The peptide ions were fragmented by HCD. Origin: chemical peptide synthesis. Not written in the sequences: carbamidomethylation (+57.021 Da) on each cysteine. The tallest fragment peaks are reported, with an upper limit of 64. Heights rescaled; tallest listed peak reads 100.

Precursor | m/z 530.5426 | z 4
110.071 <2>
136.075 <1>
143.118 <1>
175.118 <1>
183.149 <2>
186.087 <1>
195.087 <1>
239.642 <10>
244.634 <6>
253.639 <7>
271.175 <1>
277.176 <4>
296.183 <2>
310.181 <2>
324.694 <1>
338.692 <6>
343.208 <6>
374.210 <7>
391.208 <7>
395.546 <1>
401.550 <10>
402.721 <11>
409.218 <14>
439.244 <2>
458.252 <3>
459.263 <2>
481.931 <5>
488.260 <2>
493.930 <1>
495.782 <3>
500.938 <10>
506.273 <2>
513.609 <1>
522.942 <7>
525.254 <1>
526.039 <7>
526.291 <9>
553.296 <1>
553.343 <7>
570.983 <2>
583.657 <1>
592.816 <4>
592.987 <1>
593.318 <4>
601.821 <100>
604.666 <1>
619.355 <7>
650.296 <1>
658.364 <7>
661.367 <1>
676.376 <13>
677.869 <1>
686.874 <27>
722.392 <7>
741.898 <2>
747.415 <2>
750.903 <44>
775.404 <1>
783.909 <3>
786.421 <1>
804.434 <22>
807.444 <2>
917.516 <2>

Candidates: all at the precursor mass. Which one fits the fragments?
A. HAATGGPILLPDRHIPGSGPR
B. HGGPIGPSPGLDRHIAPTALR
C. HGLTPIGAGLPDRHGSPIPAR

HGLTPIGAGLPDRHGSPIPAR, labeled C. How many b and y ions match? 2 for A, 3 for B and 38 for C.

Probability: 99%
Peak labels:
* 110.071 = immonium H
* 175.118 = y1
* 186.087 = GAG internal
* 195.087 = b2
* 244.634 = b5-H2O(2+)
* 253.639 = b5(2+)
* 277.176 = y5(2+)
* 310.181 = b6(2+)
* 338.692 = b7(2+)
* 343.208 = y3
* 374.210 = b8(2+)
* 391.208 = b4-H2O
* 401.550 = y11(3+)
* 402.721 = b9(2+)
* 409.218 = b4
* 439.244 = y12(3+)
* 458.252 = y13(3+)
* 459.263 = b10(2+)
* 481.931 = y14(3+)
* 488.260 = b5-H2O
* 493.930 = b15(3+)
* 495.782 = y9(2+)
* 500.938 = y15(3+)
* 506.273 = b5
* 522.942 = b16(3+)
* 526.039 = p-H2O(4+)
* 526.291 = p-NH3(4+)
* 553.296 = y10(2+)
* 553.343 = y5
* 570.983 = y17(3+)
* 592.816 = y11-H2O(2+)
* 592.987 = b18(3+)
* 593.318 = y11-H2O(2+) M+1
* 601.821 = y11(2+)
* 604.666 = y18(3+)
* 619.355 = b6
* 650.296 = PDRHGS internal
* 658.364 = y12(2+)
* 661.367 = y20(3+)
* 676.376 = b7
* 677.869 = y13-H2O(2+)
* 686.874 = y13(2+)
* 722.392 = y14(2+)
* 741.898 = y15-H2O(2+)
* 747.415 = b8
* 750.903 = y15(2+)
* 783.909 = b16(2+)
* 786.421 = b9-H2O
* 804.434 = b9
* 807.444 = y16(2+)
* 917.516 = b10